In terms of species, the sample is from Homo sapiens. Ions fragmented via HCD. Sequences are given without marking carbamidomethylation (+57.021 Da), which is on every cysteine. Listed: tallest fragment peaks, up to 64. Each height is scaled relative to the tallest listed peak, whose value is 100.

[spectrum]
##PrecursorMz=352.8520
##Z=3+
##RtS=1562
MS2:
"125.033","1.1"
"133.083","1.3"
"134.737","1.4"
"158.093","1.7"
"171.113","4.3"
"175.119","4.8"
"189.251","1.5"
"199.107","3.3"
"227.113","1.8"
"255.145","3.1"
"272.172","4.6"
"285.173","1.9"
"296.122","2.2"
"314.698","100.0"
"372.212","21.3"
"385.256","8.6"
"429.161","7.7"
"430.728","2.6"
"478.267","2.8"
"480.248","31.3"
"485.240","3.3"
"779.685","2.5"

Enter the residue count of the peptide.
Its length is 9 residues.

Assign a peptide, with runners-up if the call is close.
PTDDSRLPR
How sure: firm

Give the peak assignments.
y5^2+ 314.698
y8^2+ 480.248
y6^2+ 372.212
y3 385.256
b4 429.161
y1 175.119
y2 272.172
a2 171.113
b2 199.107
y2-NH3 255.145
b3-H2O 296.122
y1-NH3 158.093

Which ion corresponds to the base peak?
m/z 314.698 is due to y5^2+, that is, the last 5 residues (SRLPR), charge 2+.

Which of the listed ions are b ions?
b2 and b4.